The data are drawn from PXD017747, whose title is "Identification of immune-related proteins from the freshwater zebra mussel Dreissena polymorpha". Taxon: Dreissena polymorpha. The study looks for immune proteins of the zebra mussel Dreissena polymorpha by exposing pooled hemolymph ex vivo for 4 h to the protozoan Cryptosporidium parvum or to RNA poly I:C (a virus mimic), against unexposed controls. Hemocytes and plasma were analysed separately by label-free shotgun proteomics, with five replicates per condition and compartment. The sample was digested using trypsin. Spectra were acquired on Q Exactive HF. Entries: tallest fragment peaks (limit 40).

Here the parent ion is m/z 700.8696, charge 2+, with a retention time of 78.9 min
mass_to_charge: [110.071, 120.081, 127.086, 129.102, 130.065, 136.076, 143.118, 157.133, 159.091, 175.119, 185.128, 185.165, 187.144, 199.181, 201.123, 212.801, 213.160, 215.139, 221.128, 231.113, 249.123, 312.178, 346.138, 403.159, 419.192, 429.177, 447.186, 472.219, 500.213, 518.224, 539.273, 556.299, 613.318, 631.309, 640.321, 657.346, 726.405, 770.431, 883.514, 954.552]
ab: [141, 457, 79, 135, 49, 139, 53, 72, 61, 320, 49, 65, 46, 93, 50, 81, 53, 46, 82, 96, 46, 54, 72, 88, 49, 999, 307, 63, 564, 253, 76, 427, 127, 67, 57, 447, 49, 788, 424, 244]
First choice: (-17.03)-QSFTAIITPFHR (prob. 99%)
Molecular formula: C66H97N17O17
Calculated monoisotopic mass: 1399.7248 Da
Precursor error: -0.1 ppm
Matched intensity: 84%
Cleavages seen: 8 of 11
Source protein: Uncharacterized protein (DPMN_171593, A0A9D4E1G3)
Residues: 192-203
Taxon: Dreissena polymorpha
Measured neutral mass: 1399.725 Da
Order not fixed by the main ion series: Q1-F3, P9-F10
Ions assigned: imm(H) (110.071); imm(F) (120.081); int AI-CO (157.133); y1+ (175.119); int AI (185.128); int IT-CO (187.144); int IT (215.139); int FT-CO (221.128); int FT-H2O (231.113); int FT (249.123); y2+ (312.178); b3+ (346.138); a4+ (419.192); b4-H2O+ (429.177); b4+ (447.186); b5-H2O+ (500.213); b5+ (518.224); y4-NH3+ (539.273); y4+ (556.299); b6+ (631.309); y5-NH3+ (640.321); y5+ (657.346); y6+ (770.431); y7+ (883.514); y8+ (954.552)